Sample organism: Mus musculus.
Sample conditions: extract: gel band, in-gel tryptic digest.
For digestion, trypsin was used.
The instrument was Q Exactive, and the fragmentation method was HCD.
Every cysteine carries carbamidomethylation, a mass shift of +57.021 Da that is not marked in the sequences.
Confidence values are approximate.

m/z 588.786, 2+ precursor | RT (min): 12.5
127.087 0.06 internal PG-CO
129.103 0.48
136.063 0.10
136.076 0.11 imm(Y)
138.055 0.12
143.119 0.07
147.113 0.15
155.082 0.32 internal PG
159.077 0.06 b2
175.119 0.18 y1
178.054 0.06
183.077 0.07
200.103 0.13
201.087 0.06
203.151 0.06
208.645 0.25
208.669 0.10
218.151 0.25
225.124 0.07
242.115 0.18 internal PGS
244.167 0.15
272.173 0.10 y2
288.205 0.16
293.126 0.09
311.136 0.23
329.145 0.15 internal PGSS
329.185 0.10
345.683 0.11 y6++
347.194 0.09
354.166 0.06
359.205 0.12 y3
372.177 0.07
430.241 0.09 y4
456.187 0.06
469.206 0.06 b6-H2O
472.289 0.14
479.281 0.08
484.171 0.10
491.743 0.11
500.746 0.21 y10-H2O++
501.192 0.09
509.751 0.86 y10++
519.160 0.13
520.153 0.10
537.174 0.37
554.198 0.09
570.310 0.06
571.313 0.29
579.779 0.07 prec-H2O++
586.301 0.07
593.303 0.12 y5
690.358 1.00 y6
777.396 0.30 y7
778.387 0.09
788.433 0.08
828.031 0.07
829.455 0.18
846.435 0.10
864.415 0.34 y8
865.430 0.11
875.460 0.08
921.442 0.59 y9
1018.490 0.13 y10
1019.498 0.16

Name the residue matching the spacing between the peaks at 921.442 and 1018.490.
A difference of 97.048 is observed; it matches proline (P), residue mass 97.053.

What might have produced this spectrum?
1. GTPGSSPYASPR	0.99

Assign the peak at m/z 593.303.
It is y5 at m/z 593.303: the last 5 residues (YASPR), charge 1+.

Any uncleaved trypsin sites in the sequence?
Count: 0.

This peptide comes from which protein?
Leiomodin-2 (Lmod2, Q3UHZ5), residues 390 to 401.

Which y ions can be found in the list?
y1, y2, y3, y4, y5, y6, y7, y8, y9 and y10.